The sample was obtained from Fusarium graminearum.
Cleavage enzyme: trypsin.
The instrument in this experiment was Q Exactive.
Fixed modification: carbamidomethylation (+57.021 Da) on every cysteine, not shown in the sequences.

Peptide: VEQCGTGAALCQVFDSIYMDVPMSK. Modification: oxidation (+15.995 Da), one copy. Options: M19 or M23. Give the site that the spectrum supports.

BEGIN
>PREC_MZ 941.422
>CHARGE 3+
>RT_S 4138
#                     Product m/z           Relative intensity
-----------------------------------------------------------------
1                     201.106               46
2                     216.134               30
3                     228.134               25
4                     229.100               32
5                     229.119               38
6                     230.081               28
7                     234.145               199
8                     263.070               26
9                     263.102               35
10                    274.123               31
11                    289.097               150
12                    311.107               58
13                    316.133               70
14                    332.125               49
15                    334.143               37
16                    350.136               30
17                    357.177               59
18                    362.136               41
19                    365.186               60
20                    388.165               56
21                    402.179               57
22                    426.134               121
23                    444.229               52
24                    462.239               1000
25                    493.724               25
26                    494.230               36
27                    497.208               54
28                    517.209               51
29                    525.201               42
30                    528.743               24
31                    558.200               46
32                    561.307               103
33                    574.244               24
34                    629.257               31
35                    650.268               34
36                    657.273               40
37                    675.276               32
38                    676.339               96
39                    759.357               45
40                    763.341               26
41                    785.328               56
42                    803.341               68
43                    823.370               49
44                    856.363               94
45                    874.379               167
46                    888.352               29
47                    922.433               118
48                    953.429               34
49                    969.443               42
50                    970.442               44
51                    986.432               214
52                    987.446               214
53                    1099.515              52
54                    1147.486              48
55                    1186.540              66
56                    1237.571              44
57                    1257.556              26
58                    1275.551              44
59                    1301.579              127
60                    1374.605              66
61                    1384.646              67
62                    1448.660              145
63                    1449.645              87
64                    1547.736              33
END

y4 at 462.239, y5 at 561.307 and y6 at 676.339 will fit M19 but will not fit M23. It sits on M19: VEQCGTGAALCQVFDSIYM(+15.99)DVPMSK.

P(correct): 99%
Annotation: 234.145 -> y2, 365.186 -> y3, 462.239 -> y4, 561.307 -> y5, 676.339 -> y6, 823.370 -> y7, 986.432 -> y8, 493.724 -> y8++, 1099.515 -> y9, 1186.540 -> y10, 1301.579 -> y11, 1448.660 -> y12, 1547.736 -> y13, 229.119 -> b2, 357.177 -> b3, 517.209 -> b4, 675.276 -> b6, 803.341 -> b8, 874.379 -> b9, 987.446 -> b10, 1147.486 -> b11, 1275.551 -> b12, 1374.605 -> b13, 216.134 -> y2-H2O, 444.229 -> y4-H2O, 922.433 -> y8-CH4SO, 1384.646 -> y12-CH4SO, 657.273 -> b6-H2O, 785.328 -> b8-H2O, 856.363 -> b9-H2O, 969.443 -> b10-H2O, 970.442 -> b10-NH3, 1257.556 -> b12-H2O, 201.106 -> int. PM-CO, 228.134 -> int. QV, 229.100 -> int. PM, 263.070 -> int. M(+15.99)D, 263.102 -> int. FD, 274.123 -> int. LC, 289.097 -> int. QC, 311.107 -> int. YM(+15.99), 316.133 -> int. PMS, 332.125 -> int. FDS-H2O, 350.136 -> int. FDS, 362.136 -> int. M(+15.99)DV, 388.165 -> int. CQV, 402.179 -> int. LCQ, 426.134 -> int. YM(+15.99)D, 525.201 -> int. YM(+15.99)DV